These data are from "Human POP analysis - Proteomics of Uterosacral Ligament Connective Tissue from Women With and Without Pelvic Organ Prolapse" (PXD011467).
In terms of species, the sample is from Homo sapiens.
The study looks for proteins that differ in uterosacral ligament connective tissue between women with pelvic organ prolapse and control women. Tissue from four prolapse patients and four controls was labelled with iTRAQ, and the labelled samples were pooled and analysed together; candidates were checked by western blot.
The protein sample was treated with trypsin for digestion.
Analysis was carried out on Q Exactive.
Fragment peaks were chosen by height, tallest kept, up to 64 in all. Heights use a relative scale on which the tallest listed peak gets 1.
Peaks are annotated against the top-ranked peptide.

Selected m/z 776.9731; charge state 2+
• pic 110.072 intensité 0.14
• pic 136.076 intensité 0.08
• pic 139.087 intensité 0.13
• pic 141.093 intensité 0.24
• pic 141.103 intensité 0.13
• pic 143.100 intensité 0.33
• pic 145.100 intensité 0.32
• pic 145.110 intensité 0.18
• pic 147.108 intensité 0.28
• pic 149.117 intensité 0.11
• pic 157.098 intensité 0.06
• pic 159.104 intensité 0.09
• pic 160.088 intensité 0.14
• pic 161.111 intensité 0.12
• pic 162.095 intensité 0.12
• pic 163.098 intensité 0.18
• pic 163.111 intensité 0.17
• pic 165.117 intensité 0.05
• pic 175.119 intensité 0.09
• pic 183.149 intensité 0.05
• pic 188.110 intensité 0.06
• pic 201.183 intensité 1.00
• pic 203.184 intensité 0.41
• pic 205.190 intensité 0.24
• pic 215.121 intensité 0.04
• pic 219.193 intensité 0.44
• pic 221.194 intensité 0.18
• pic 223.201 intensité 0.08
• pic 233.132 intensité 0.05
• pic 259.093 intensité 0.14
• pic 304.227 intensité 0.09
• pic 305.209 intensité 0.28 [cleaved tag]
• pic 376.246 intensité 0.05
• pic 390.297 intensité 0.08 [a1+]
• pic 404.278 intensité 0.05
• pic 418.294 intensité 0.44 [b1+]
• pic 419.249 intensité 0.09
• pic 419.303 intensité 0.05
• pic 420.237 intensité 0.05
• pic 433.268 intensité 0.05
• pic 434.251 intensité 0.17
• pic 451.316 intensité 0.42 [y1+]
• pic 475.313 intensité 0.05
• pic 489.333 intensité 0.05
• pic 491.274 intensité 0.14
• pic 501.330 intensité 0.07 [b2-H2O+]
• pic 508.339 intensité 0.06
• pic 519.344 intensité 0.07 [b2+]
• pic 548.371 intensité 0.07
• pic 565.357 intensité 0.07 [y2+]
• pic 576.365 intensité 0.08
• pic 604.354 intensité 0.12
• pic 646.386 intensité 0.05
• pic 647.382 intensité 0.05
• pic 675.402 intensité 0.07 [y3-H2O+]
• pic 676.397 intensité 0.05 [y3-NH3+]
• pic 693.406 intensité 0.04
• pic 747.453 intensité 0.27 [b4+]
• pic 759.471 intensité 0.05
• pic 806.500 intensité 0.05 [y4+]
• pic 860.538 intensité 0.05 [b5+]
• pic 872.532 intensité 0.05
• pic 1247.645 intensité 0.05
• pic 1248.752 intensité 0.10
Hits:
#1 [iTRAQ8plex]-LTLDIQNK[iTRAQ8plex] [0.99]
Molecular formula: C55[13C]14H121N17[15N]2O20 | Calculated monoisotopic mass: 1551.9446 Da | Explained intensity: 21% | Backbone bonds with an ion: 6 of 7 | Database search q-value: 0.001 | Precursor neutral mass: 1551.932 Da | Order taken from the database: L3-D4